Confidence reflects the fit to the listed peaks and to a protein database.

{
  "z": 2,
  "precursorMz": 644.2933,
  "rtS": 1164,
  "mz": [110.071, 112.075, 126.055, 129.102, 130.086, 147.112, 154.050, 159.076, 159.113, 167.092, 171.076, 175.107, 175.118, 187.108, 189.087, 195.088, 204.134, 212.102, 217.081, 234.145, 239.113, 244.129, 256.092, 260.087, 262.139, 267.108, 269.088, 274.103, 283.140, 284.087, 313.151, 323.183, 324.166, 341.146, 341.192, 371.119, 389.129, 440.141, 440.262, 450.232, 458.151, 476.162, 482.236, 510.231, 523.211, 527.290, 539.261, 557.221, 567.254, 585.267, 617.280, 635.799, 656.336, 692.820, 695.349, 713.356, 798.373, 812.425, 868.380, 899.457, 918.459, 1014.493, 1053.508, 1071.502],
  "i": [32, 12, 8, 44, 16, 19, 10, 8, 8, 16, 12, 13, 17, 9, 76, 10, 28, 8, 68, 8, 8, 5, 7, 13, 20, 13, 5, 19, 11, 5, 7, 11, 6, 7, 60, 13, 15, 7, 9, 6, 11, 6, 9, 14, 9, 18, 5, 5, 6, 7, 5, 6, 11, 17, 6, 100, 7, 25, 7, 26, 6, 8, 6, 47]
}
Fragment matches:
110.071,immonium H
129.102,y1-H2O
130.086,y1-NH3
147.112,y1
167.092,internal HG-CO
187.108,y2-NH3
189.087,a2
195.088,internal HG
204.134,y2
217.081,b2
244.129,internal SVG
256.092,b3-H2O
260.087,internal GDS
274.103,b3
323.183,y3-H2O
324.166,y3-NH3
341.192,y3
371.119,b4-H2O
389.129,b4
440.262,y4
450.232,y9++
458.151,b5-H2O
476.162,b5
527.290,y5
557.221,b6-H2O
656.336,y6
695.349,y7-H2O
713.356,y7
812.425,y8
899.457,y9
1071.502,y11
Putative peptide: SEGDSVGESVHGK (confidence 99%)
Elemental formula: C51H82N16O23
Error: -1.4 ppm
Species: Homo sapiens
Order taken from the database: S1-E2

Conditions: Organism of origin: Homo sapiens. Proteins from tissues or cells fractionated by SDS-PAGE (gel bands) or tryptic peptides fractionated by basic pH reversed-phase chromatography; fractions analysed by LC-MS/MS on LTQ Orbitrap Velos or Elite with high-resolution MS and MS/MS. Sample conditions: clinical group: histologically normal; time: adult; material: platelets; extract: SDS-PAGE gel protein fractionation; method: gel fractionation, LTQ Orbitrap Elite; fraction: 19. Protease used: trypsin. Fragmented by HCD.